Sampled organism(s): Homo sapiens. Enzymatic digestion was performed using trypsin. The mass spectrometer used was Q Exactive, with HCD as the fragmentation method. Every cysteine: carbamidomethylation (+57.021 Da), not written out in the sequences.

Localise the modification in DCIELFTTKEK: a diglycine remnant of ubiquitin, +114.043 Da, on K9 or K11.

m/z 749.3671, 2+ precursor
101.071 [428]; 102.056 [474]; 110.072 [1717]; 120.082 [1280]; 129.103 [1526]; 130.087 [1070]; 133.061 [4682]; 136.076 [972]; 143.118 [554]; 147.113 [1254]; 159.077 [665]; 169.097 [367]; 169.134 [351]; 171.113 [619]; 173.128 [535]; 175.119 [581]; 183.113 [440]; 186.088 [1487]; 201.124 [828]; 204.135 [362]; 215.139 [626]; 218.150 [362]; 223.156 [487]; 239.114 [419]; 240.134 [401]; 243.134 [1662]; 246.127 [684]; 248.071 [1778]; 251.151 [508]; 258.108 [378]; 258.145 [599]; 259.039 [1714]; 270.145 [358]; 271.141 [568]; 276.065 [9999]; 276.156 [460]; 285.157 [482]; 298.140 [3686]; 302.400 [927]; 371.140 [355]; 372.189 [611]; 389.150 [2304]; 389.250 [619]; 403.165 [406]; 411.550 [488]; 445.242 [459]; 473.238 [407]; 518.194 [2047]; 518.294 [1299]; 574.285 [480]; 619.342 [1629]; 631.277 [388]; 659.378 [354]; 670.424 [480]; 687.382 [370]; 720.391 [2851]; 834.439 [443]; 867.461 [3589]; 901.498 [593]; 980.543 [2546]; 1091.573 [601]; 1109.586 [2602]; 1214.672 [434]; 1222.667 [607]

There is a fit between y1 at 147.113 and y2 at 276.156 and K9, and none between y1 at 147.113 and y2 at 276.156 and K11. The site of modification is K9; the peptide is DCIELFTTK[GG]EK.

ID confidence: near certain
Peak annotations:
147.11  y1
276.16  y2
518.29  y3
619.34  y4
720.39  y5
867.46  y6
980.54  y7
1109.59  y8
1222.67  y9
276.07  b2
389.15  b3
518.19  b4
631.28  b5
129.10  y1-H2O
130.09  y1-NH3
258.15  y2-H2O
1091.57  y8-H2O
371.14  b3-H2O
248.07  a2
215.14  int. IE-CO
243.13  int. IE
372.19  int. K[GG]E
403.17  int. CIE
445.24  int. TTK[GG]
473.24  int. TK[GG]E
574.29  int. TTK[GG]E
102.06  imm E
120.08  imm F